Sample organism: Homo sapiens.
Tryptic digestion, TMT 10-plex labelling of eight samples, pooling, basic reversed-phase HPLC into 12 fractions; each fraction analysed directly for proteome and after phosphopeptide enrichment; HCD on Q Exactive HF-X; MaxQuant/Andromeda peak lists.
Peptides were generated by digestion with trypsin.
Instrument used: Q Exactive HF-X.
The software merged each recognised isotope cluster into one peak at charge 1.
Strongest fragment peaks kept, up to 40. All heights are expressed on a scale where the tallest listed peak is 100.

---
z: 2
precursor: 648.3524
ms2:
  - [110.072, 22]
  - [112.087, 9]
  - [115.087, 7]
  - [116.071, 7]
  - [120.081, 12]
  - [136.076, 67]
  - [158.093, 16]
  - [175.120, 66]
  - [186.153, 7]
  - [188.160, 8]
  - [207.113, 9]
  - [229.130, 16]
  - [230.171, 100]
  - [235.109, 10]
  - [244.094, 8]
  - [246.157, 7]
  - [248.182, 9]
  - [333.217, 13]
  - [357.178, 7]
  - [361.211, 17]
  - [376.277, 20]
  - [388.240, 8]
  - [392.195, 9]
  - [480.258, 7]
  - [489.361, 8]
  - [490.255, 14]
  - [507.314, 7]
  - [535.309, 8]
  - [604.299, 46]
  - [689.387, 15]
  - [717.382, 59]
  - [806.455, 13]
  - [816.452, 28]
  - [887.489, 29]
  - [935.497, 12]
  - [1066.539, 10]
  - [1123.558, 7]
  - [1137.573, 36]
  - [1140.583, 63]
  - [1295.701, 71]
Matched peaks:
  112.087 R-NH3 immonium
  136.076 Y immonium
  158.093 y(1)-NH3
  175.120 y(1)
  207.113 int(AY-CO)
  229.130 y(2)-NH3
  230.171 cleaved tag
  235.109 int(AY)
  244.094 int(EN)
  246.157 y(2)
  333.217 a(1)
  357.178 int(ENL)
  361.211 b(1)
  392.195 y(3)-NH3
  480.258 y(4)
  490.255 b(2)
  604.299 b(3)
  689.387 a(4)
  717.382 b(4)
  806.455 y(7)
  816.452 b(5)
  887.489 b(6)
  935.497 y(8)
  1295.701 parent
Likeliest peptide: (+229.16)-MENLVAYAR
Reliability: confident
Chemical formula: C54[13C]4H95N14[15N]O16S; Matched intensity: 73%; Cleavages seen: 8 of 8; Source protein: Histone acetyltransferase p300 (EP300, Q09472); Location: 605-613; Organism: Homo sapiens; Stretches of unproven order: none